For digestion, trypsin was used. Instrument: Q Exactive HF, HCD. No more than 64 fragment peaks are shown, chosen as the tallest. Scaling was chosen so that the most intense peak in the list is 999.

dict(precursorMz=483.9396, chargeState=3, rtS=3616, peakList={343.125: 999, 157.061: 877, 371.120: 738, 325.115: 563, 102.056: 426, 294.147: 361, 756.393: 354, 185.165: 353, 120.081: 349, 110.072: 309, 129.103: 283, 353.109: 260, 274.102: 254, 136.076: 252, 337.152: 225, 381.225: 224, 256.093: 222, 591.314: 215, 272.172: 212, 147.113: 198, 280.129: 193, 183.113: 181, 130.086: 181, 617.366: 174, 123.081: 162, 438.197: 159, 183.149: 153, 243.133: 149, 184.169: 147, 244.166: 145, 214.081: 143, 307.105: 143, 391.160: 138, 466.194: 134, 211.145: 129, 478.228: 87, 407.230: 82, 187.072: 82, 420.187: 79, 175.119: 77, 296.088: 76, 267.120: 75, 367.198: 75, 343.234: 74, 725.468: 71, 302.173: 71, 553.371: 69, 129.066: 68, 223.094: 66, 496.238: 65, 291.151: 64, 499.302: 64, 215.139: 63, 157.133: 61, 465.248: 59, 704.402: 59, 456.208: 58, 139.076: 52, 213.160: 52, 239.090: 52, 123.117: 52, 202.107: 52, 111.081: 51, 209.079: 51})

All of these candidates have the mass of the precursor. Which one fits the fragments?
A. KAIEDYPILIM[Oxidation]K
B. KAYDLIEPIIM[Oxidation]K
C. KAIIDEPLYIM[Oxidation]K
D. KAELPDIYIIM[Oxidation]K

B fits best.

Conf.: very high, 99%
Peaks accounted for:
  102.056 imm. E
  129.103 y1-H2O
  130.086 y1-NH3
  136.076 imm. Y
  147.113 y1
  183.113 b2-NH3
  294.147 y2
  343.234 y3-CH4SO
  407.230 y3
  478.228 b4
  553.371 y5-CH4SO
  591.314 b5
  617.366 y5
  704.402 b6